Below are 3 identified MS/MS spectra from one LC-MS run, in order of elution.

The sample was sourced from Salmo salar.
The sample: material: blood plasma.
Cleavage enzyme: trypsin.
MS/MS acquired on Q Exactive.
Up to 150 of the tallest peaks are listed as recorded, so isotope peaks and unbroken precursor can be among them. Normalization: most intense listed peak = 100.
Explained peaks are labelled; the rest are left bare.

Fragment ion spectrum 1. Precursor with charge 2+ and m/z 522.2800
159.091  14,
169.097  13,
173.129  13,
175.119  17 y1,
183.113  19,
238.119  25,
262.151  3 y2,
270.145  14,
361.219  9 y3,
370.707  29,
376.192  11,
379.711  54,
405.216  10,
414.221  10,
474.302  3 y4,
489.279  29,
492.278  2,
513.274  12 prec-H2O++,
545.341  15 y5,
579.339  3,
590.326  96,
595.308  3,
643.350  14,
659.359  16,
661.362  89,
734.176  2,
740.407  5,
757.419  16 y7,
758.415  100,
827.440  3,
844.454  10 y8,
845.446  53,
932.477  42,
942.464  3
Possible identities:
  QASPDAIVSR - 99%
Mods: none
Bonds covered: 7 of 9

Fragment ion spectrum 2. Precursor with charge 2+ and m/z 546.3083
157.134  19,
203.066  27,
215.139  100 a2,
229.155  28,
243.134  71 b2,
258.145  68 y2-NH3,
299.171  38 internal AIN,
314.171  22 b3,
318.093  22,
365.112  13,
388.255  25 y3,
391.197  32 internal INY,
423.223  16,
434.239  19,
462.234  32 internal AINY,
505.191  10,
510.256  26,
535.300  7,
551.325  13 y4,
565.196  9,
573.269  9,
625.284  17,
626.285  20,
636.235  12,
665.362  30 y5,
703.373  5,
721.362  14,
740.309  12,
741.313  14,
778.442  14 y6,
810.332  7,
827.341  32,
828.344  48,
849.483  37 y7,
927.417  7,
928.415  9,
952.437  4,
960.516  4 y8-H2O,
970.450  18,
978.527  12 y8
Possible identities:
  LEAINYIQK - 99%
Mods: none
Bonds covered: 6 of 8

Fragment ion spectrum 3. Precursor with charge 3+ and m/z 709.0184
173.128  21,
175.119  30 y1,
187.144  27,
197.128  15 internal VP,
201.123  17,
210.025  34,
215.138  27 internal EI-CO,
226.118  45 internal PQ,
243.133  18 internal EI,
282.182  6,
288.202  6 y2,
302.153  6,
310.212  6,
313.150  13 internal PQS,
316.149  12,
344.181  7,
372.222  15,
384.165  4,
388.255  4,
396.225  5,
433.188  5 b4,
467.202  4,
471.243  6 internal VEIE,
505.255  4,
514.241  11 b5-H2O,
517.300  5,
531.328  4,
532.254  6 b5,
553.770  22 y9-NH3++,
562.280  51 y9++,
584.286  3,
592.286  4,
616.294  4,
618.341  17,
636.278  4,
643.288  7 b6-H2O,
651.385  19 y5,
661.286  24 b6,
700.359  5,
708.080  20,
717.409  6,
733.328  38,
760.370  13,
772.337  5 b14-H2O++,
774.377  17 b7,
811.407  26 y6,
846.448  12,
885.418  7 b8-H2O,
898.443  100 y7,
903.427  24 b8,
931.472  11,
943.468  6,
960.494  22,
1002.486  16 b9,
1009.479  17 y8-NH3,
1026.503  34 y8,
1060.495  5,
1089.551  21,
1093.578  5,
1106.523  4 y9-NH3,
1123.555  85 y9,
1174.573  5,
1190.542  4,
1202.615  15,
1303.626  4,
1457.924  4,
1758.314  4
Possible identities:
  GSC(cam)KVEIEVPQSC(cam)SYILR - 99%
Mods: carbamidomethylation on C3 and carbamidomethylation on C13
Bonds covered: 12 of 17